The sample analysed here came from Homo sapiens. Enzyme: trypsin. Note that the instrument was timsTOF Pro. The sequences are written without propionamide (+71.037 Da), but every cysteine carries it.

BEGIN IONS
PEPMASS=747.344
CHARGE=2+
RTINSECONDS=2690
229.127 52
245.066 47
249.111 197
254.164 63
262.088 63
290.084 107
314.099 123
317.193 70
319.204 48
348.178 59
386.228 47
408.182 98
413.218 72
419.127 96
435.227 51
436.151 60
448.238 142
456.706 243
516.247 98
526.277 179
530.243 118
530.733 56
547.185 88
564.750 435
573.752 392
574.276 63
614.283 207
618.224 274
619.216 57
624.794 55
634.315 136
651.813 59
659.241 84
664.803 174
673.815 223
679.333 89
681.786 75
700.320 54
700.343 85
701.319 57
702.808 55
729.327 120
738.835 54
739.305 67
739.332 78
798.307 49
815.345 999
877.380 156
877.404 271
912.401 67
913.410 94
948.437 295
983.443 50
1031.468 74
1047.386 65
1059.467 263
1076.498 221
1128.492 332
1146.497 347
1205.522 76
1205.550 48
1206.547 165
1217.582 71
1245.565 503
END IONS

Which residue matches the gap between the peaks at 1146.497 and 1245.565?
Difference 99.068, in line with valine (V) (residue mass 99.068).

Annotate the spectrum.
- y2 +TE, 249.111
- y3 +V, 348.178
- y6 +PFS, 679.333
- b2 +RP, 254.164
- b5 +SAN, 526.277
- b6 +C, 700.320
- b7 +D, 815.345
- b7^2, 408.182
- b8 +P, 912.401
- b8^2, 456.706
- b9 +F, 1059.467
- b9^2, 530.243
- b10 +S, 1146.497
- b10^2, 573.752
- b11 +V, 1245.565
- b12^2 +T, 673.815
- b7-17, 798.307
- b10-18, 1128.492
- b10-18^2, 564.750
- b11-18^2, 614.283
- b12-18^2, 664.803
- a11, 1217.582
- parent-17^2, 738.835
- internal CD-28, 262.088
- internal CD, 290.084
- internal FSVT, 435.227
- parent-17^2+i, 739.332

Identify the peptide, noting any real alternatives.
{"RPSANCDPFSVTE": 0.99}

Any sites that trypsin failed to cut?
No site was missed.

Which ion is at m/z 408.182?
The peak at m/z 408.182 is the ion b7^2, which here means the first 7 residues (RPSANCD), charge 2+.